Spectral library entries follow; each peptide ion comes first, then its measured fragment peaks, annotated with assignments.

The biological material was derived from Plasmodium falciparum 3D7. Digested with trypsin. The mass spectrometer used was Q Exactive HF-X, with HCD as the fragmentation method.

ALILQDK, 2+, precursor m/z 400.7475
57.035 / 45
72.082 / 72
75.045 / 66
84.082 / 78 (imm(K-NH3))
86.097 / 999 (imm(L/I))
129.103 / 135 (y1-H2O)
131.071 / 104
143.118 / 743
157.134 / 567 (a2)
171.114 / 215
185.129 / 199 (b2)
227.176 / 36 (LI internal)
240.135 / 58
257.162 / 40
262.140 / 112 (y2)
274.188 / 55
283.176 / 41
307.685 / 45
327.202 / 24
372.189 / 81 (y3-H2O)
373.173 / 77 (y3-NH3)
387.272 / 41
390.199 / 77 (y3)
418.997 / 38
474.305 / 261
503.284 / 211 (y4)
545.342 / 123
614.365 / 26
616.368 / 193 (y5)
632.374 / 480
642.356 / 24
729.439 / 15
Probability: 99%

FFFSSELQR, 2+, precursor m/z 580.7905
84.045 / 148 (imm(E-H2O))
84.082 / 212
86.097 / 999 (imm(L/I))
88.040 / 115
89.060 / 160
120.081 / 804 (imm(F))
129.103 / 521
134.045 / 333
136.076 / 453
143.118 / 328
174.056 / 421
200.140 / 241
228.136 / 126
248.162 / 145
267.150 / 285 (a2)
292.094 / 137
295.145 / 115 (b2)
300.342 / 53
308.090 / 43
310.105 / 95
319.200 / 113
346.103 / 80
430.143 / 85
434.224 / 94
458.139 / 206
471.151 / 69
481.197 / 59
529.177 / 107
549.255 / 119
568.276 / 107
614.317 / 40 (y5-H2O)
626.192 / 47
632.342 / 72 (y5)
643.217 / 65
650.393 / 47
703.400 / 43
712.322 / 73
713.321 / 77
719.367 / 151 (y6)
739.301 / 84
758.246 / 99
814.367 / 106
818.429 / 74
819.431 / 83
866.435 / 297 (y7)
873.499 / 67
913.262 / 47
930.290 / 79
931.511 / 71
932.516 / 91
989.469 / 42
1013.514 / 50 (y8)
Probability: 95%

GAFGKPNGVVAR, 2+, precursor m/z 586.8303
84.082 / 86 (imm(K-NH3))
86.097 / 53
120.081 / 357 (imm(F))
129.103 / 688
131.071 / 41
147.114 / 53
175.120 / 83 (y1)
186.124 / 463 (GK internal)
213.160 / 22
228.134 / 23
231.115 / 20
246.157 / 21 (y2)
260.197 / 39
276.134 / 57 (b3)
305.161 / 43 (a4)
328.189 / 52
333.155 / 52 (b4)
333.193 / 105 (FGK internal)
345.227 / 33 (y3)
356.710 / 31 (y7++)
409.138 / 11
420.758 / 41 (y8++)
443.241 / 34 (b5-H2O)
449.269 / 17 (y9++)
454.237 / 20
461.253 / 17 (b5)
522.804 / 55 (y10++)
615.358 / 40 (y6)
635.366 / 12
694.398 / 17
695.392 / 23 (y7-NH3)
705.346 / 15
712.412 / 999 (y7)
713.556 / 19
840.507 / 43 (y8)
897.530 / 108 (y9)
907.479 / 18
1044.598 / 32 (y10)
Probability: 99%

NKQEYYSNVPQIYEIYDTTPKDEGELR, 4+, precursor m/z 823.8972
226.119 / 278 (b2-NH3)
249.161 / 30
275.103 / 118
288.203 / 66 (y2)
292.130 / 553
327.203 / 77 (TPK internal)
339.203 / 125 (PQI internal)
342.178 / 57
367.200 / 56
370.173 / 39
389.142 / 37
406.171 / 353
438.235 / 45
460.219 / 45
468.245 / 64
474.271 / 52 (y4)
477.246 / 160
502.266 / 41 (PQIY internal)
505.241 / 250
563.767 / 34 (b9++)
569.292 / 55
573.301 / 81 (y10++)
590.333 / 48
601.298 / 58
603.313 / 95 (y5)
618.327 / 109
631.313 / 65 (PQIYE internal)
656.326 / 125
663.311 / 60 (b5)
717.387 / 71
723.024 / 57 (y18+++)
723.359 / 93 (y18+++ isotope)
744.397 / 54 (PQIYEI internal)
785.369 / 159
826.374 / 55 (b6)
833.405 / 55 (y14++)
914.937 / 111 (y15++)
932.437 / 703
943.487 / 186 (y8)
971.479 / 111 (y16++)
1027.450 / 182 (b8)
1031.506 / 666
1084.033 / 273 (y18++)
1109.510 / 55
1126.527 / 160 (b9)
1144.591 / 999
1222.611 / 10
1243.658 / 211
1260.607 / 103 (y11)
1339.694 / 16
1340.677 / 32
1357.703 / 630
1423.676 / 134 (y12)
1468.723 / 29
1496.721 / 45
1536.752 / 50 (y13)
1665.791 / 32 (y14)
1666.801 / 41 (y14 isotope)
1828.891 / 43
1829.869 / 34
1941.951 / 22 (y16)
1942.927 / 16
Probability: 99%

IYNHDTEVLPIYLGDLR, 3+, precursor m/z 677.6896
147.102 / 106
149.081 / 182
173.129 / 234
175.120 / 162 (y1)
183.150 / 526 (LP-CO internal)
187.144 / 106
205.108 / 127
211.145 / 285 (LP internal)
221.129 / 164
237.125 / 128
288.204 / 912 (y2)
322.141 / 37 (b5++)
332.200 / 30
333.156 / 73
349.201 / 26
374.208 / 136 (PIY internal)
460.254 / 289 (y4)
472.093 / 36
473.773 / 99 (y8++)
487.287 / 48
514.245 / 28
516.119 / 30
528.263 / 37 (b4)
573.334 / 209 (y5)
586.357 / 80
643.284 / 72 (b5)
648.381 / 72
659.336 / 79
715.379 / 81
736.400 / 757 (y6)
744.335 / 61 (b6)
760.289 / 61
779.432 / 62
849.485 / 220 (y7)
850.476 / 105
856.343 / 84 (b7-NH3)
859.357 / 126
873.374 / 485 (b7)
946.538 / 999 (y8)
964.482 / 126
972.444 / 690 (b8)
1039.535 / 135
1077.557 / 99
1085.526 / 294 (b9)
1092.557 / 93
1152.618 / 33
1153.590 / 29
1156.589 / 48
1295.669 / 39 (b11)
Probability: 99%

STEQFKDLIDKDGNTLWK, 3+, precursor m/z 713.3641
147.113 / 534 (y1)
159.092 / 999 (imm(W))
161.092 / 181 (a2)
171.077 / 267 (b2-H2O)
175.119 / 165
189.087 / 215 (b2)
213.159 / 216
214.674 / 324
226.119 / 184
244.130 / 200
272.125 / 217
294.181 / 377
300.120 / 176 (b3-H2O)
300.332 / 125
333.193 / 447 (y2)
342.202 / 257 (DLI internal)
373.281 / 155
385.256 / 204
400.221 / 76
434.224 / 106
446.193 / 76 (b4)
455.286 / 338
481.258 / 143 (y8++)
498.809 / 117
502.324 / 165
538.775 / 109 (y9++)
549.256 / 88
568.368 / 82
598.369 / 778
651.858 / 80 (y11++)
683.345 / 97
683.842 / 112
684.343 / 232
686.433 / 81
813.364 / 299
833.417 / 447 (y7)
836.376 / 224 (b7)
855.407 / 235
915.486 / 160
949.457 / 268 (b8)
961.503 / 168 (y8)
975.498 / 194 (y16++)
999.440 / 266
1018.467 / 278
1076.539 / 295 (y9)
1078.554 / 219
1079.564 / 274
1103.542 / 164
1131.540 / 237
1179.582 / 130
1180.609 / 281
1275.547 / 57
1366.655 / 97
1367.687 / 132
1418.708 / 76
Probability: 99%